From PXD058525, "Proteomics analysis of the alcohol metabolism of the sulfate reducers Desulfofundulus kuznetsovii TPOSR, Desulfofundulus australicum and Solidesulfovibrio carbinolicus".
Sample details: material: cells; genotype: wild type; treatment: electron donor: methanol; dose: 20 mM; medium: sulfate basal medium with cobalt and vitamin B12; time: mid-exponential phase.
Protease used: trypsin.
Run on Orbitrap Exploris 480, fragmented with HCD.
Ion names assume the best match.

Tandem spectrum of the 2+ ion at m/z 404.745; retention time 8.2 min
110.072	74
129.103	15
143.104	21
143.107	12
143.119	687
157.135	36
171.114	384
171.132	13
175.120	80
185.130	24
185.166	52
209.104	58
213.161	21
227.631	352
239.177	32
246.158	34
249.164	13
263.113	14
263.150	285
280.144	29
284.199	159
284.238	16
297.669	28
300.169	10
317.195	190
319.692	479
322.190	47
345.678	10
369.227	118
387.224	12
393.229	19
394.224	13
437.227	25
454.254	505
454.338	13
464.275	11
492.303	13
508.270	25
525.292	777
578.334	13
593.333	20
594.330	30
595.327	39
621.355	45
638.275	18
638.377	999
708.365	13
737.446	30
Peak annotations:
* 110.072 = imm. H
* 143.119 = a2
* 157.135 = int LA-CO
* 171.114 = b2
* 175.120 = y1
* 185.130 = int LA
* 185.166 = int VL-CO
* 209.104 = int AH
* 213.161 = int VL
* 227.631 = y4(2+)
* 246.158 = y2
* 263.150 = y5(2+)
* 280.144 = int AHA
* 284.199 = b3
* 300.169 = y3-NH3
* 317.195 = y3
* 319.692 = y6(2+)
* 322.190 = int LAH
* 369.227 = y7(2+)
* 393.229 = int LAHA
* 437.227 = y4-NH3
* 454.254 = y4
* 508.270 = y5-NH3
* 525.292 = y5
* 621.355 = y6-NH3
* 638.377 = y6
* 737.446 = y7
Match: AVLAHAAR, almost certain
Modifications: none
Formula: C35H61N13O9
Share of listed intensity explained: 94%
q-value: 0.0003
Order not shown by the fragments: none